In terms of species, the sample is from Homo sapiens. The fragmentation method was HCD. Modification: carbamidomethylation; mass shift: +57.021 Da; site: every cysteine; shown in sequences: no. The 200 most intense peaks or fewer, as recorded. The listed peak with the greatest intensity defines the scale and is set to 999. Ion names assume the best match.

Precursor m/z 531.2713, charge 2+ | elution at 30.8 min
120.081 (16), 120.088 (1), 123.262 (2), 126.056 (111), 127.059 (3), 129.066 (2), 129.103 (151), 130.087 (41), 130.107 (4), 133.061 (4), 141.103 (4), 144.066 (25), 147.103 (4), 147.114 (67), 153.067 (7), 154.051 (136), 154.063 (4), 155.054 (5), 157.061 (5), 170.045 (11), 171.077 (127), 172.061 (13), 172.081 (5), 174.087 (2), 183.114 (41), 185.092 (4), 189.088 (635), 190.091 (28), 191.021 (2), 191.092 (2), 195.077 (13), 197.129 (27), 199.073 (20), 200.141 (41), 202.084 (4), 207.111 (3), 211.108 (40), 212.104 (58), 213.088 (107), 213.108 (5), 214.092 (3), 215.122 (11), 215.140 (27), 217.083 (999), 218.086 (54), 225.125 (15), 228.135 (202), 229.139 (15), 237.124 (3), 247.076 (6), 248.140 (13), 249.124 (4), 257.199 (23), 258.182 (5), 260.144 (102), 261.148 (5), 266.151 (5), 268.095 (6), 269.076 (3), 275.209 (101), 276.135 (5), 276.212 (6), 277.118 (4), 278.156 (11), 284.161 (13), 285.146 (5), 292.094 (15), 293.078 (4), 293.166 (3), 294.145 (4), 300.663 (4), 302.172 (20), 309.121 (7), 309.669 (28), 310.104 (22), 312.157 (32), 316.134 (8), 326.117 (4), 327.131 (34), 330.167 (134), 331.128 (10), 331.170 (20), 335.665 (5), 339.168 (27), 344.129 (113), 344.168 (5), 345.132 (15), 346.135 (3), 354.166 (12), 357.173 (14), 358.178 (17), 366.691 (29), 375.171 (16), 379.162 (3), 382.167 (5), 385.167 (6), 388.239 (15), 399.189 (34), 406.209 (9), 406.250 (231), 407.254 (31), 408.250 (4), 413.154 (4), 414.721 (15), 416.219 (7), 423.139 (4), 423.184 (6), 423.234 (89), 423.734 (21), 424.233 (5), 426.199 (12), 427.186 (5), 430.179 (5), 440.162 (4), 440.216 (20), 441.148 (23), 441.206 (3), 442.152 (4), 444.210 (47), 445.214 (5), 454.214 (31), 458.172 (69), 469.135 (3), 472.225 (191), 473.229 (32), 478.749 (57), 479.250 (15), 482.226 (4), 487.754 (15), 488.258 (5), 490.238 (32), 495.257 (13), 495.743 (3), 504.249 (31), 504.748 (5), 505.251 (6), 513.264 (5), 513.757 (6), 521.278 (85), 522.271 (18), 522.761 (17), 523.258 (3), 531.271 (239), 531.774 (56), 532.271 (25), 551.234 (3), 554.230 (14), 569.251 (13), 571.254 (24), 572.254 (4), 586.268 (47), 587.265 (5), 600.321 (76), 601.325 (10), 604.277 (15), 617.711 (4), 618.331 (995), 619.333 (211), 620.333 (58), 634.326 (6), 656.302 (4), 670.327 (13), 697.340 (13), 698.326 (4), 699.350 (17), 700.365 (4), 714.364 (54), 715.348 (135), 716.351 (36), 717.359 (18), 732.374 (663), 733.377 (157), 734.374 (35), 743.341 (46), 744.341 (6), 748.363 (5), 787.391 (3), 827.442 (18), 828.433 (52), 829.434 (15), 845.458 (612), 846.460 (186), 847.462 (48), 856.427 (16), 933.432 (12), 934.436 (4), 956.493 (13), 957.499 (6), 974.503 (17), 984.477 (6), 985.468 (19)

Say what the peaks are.
129.103 is y1-H2O+, 130.087 is y1-NH3+, 130.107 is y1-H2O+ isotope, 147.114 is y1+, 185.092 is internal PD-CO, 189.088 is a2+, 190.091 is a2+ isotope, 199.073 is b2-H2O+, 200.141 is internal IN-CO, 212.104 is internal NP, 213.088 is internal PD, 213.108 is internal NP isotope, 214.092 is internal PD isotope, 217.083 is b2+, 218.086 is b2+ isotope, 228.135 is internal IN, 229.139 is internal IN isotope, 247.076 is internal DM, 257.199 is y2-H2O+, 258.182 is y2-NH3+, 260.144 is internal MK, 261.148 is internal MK isotope, 275.209 is y2+, 276.212 is y2+ isotope, 300.663 is y5-H2O++, 302.172 is a3+, 309.669 is y5++, 312.157 is b3-H2O+, 327.131 is internal NPD, 330.167 is b3+, 331.170 is b3+ isotope, 344.129 is internal PDM, 345.132 is internal PDM isotope, 346.135 is internal PDM 2nd isotope, 358.178 is y6-NH3++, 366.691 is y6++, 375.171 is internal DMK, 388.239 is y3-H2O+, 406.250 is y3+, 407.254 is y3+ isotope, 414.721 is y7-NH3++, 416.219 is a4+, 423.234 is y7++, 423.734 is y7++ isotope, 424.233 is y7++ 2nd isotope, 426.199 is b4-H2O+, 427.186 is b4-NH3+, 440.216 is internal INPD, 444.210 is b4+, 445.214 is b4+ isotope, 458.172 is internal NPDM, 472.225 is internal PDMK, 473.229 is internal PDMK isotope, 478.749 is y8-H2O++, 479.250 is y8-H2O++ isotope, 487.754 is y8++, 488.258 is y8++ isotope, 504.249 is y4-NH3+, 505.251 is y4-NH3+ isotope, 521.278 is y4+, 522.761 is precursor-NH3++, 523.258 is precursor-NH3++ isotope, 531.271 is precursor++, 531.774 is precursor++ isotope, 532.271 is precursor++ 2nd isotope, 600.321 is y5-H2O+, 601.325 is y5-H2O+ isotope, 618.331 is y5+, 619.333 is y5+ isotope, 620.333 is y5+ 2nd isotope, 714.364 is y6-H2O+, 715.348 is y6-NH3+, 716.351 is y6-NH3+ isotope, 717.359 is y6-NH3+ 2nd isotope, 732.374 is y6+, 733.377 is y6+ isotope, 734.374 is y6+ 2nd isotope, 827.442 is y7-H2O+, 828.433 is y7-NH3+, 829.434 is y7-NH3+ isotope, 845.458 is y7+, 846.460 is y7+ isotope, 847.462 is y7+ 2nd isotope, 956.493 is y8-H2O+, 957.499 is y8-H2O+ isotope, 974.503 is y8+

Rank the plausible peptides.
#1 SEINPDMKK, 99%

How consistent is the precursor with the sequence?
Error +5.4 ppm vs. calculated m/z 531.2684.

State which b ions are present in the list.
b2, b3 and b4.

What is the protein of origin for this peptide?
Adhesion G protein-coupled receptor E5 (ADGRE5, P48960), residues 723 to 731.